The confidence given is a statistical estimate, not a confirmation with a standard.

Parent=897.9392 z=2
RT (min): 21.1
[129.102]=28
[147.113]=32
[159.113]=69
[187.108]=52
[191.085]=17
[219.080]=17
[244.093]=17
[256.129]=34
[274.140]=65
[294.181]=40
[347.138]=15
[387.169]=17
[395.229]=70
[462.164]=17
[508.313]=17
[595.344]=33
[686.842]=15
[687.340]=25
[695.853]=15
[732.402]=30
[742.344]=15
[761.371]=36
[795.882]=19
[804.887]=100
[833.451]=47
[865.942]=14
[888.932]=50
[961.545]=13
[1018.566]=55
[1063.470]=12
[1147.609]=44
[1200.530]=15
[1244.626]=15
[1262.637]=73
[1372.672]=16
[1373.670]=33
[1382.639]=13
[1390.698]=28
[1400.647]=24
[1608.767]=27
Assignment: SVSMQDEGKTHSITFK
Assignment confidence: firm, 99%
Modified residues: none
Elemental formula: C76H123N21O27S
Mass error: +1.1 ppm
Matched intensity: 98%
Backbone bonds with an ion: 14 of 15
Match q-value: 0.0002
From protein: Titin (TTN, Q8WZ42)
Residues: 12900-12915
Species: Homo sapiens
Residues the ladder does not order: S1-V2
Annotated peaks:
129.102,y1-H2O+
147.113,y1+
159.113,a2+
187.108,b2+
191.085,int SM-CO
219.080,int SM
244.093,int QD
256.129,b3-H2O+
274.140,b3+
294.181,y2+
347.138,int SMQ
387.169,b4-H2O+
395.229,y3+
462.164,int SMQD
508.313,y4+
595.344,y5+
686.842,y12-H2O++
687.340,y12-NH3++
695.853,y12++
732.402,y6+
742.344,b14-H2O++
761.371,y13++
795.882,y14-H2O++
804.887,y14++
833.451,y7+
888.932,parent-H2O++
961.545,y8+
1018.566,y9+
1063.470,b10+
1147.609,y10+
1200.530,b11+
1244.626,y11-H2O+
1262.637,y11+
1373.670,y12-NH3+
1382.639,b13-H2O+
1390.698,y12+
1400.647,b13+
1608.767,y14+

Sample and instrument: Sample: Homo sapiens. Experimental condition: material: right atrium biopsy; clinical group: mitral valve regurgitation; fraction: 7. Proteolysis was carried out with trypsin. Spectra from Q Exactive, fragmentation method HCD.